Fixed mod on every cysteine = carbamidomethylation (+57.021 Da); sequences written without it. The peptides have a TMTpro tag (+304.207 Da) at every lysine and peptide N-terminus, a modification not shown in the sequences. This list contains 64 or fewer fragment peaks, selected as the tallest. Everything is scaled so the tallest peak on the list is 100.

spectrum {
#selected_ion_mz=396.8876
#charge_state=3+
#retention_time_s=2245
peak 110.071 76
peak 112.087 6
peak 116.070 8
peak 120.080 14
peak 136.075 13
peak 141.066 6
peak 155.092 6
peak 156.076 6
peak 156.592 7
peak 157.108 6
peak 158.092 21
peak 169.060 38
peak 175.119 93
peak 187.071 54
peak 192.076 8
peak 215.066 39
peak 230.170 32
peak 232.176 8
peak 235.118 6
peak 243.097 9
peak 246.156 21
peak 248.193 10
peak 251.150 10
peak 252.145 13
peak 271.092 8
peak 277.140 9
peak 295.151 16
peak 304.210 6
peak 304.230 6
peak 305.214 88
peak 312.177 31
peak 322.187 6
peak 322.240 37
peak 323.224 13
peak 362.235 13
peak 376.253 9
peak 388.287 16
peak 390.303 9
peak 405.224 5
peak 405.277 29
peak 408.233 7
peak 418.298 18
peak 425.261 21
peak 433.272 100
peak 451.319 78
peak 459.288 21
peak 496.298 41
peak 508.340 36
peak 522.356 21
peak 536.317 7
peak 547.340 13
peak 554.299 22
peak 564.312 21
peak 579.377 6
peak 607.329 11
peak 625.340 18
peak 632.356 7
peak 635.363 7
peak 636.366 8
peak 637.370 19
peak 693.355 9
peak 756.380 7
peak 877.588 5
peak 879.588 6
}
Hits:
- QMEALHR - almost certain
Calculated mass: 1187.6406 Da
Mass error: +0.3 ppm
Protein match: Small ribosomal subunit protein uS2m (Mrps2, Q924T2)
Residues: 263-269
Species: Mus musculus
Precursor neutral mass: 1187.641 Da
Order not shown by the fragments: none
Identified fragments: Imm-H at 110.07; Imm-R-NH3 at 112.09; y2^2 at 156.59; y1-H2O at 157.11; y1-NH3 at 158.09; y1 at 175.12; y2-NH3 at 295.15; intact tag at 305.21; y2 at 312.18; internal ALH at 322.19; a1 at 405.28; y3-NH3 at 408.23; y3 at 425.26; b1 at 433.27; y4 at 496.30; a2 at 536.32; b2 at 564.31; y5-H2O at 607.33; y5 at 625.34; b3 at 693.36; y6 at 756.38

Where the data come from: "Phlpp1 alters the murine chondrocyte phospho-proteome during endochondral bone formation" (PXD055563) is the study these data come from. Species: Mus musculus. Sample conditions: material: chondrocytes; extract: total protein (unenriched); fraction: 10. The digestion used trypsin. The instrument was Orbitrap Fusion Lumos.